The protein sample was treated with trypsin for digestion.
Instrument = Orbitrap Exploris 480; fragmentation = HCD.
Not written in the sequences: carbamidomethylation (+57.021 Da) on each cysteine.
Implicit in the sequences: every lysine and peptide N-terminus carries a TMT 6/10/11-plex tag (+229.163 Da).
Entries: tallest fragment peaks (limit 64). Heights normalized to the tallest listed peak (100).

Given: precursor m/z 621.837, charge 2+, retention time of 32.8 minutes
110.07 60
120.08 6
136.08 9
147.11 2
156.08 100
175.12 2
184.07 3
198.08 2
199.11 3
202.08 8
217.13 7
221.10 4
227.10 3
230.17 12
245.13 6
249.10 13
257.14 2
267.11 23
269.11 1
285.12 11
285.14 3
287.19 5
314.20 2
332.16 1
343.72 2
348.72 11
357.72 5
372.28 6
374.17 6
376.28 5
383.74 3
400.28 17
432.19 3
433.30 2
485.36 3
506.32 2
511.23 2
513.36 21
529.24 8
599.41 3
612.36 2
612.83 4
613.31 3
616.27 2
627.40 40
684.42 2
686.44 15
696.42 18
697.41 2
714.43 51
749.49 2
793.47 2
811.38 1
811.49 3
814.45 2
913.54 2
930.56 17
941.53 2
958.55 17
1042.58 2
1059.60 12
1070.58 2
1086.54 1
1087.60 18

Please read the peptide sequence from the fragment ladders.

With m/z 621.837 and charge 2+, the precursor has a neutral mass of 1241.659 Da.

Beginning at water plus a proton (19.018), read the y ions from the C-terminus:
y1 156.08: +137.06 = H
y2 285.12: +129.04 = E
y3 432.19: +147.07 = F
y4 529.24: +97.05 = P
y5 616.27: +87.03 = S
Delta (MH+ - last y): 626.40 = a gap, left open

b ions: N-terminus first, starting mass one proton (1.007):
b1 287.19: +286.18 = G with the terminal +229.16
b2 400.28: +113.09 = L/I
b3 513.36: +113.08 = L/I
b4 627.40: +114.04 = N
b5 714.43: +87.03 = S
b6 811.49: +97.06 = P
b7 958.55: +147.06 = F
b8 1087.60: +129.05 = E
Subtracting water and the last b ion from MH+: 137.06 = H

Match: GLLNSPFEH, calculated mass 1241.661 Da. Caveat: nothing in these steps tells L from I.

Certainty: confident
Fragment annotation: 110.07 (Imm-H); 120.08 (Imm-F); 156.08 (y1); 217.13 (int PF-28); 230.17 (tag ion); 245.13 (int PF); 267.11 (y2-18); 285.12 (y2); 287.19 (b1); 332.16 (int SPF); 372.28 (a2); 374.17 (int PFE); 400.28 (b2); 432.19 (y3); 485.36 (a3); 511.23 (y4-18); 513.36 (b3); 529.24 (y4); 599.41 (a4); 612.83 (p-18^2); 616.27 (y5); 627.40 (b4); 686.44 (a5); 696.42 (b5-18); 697.41 (b5-17); 714.43 (b5); 793.47 (b6-18); 811.49 (b6); 930.56 (a7); 941.53 (b7-17); 958.55 (b7); 1059.60 (a8); 1070.58 (b8-17); 1087.60 (b8)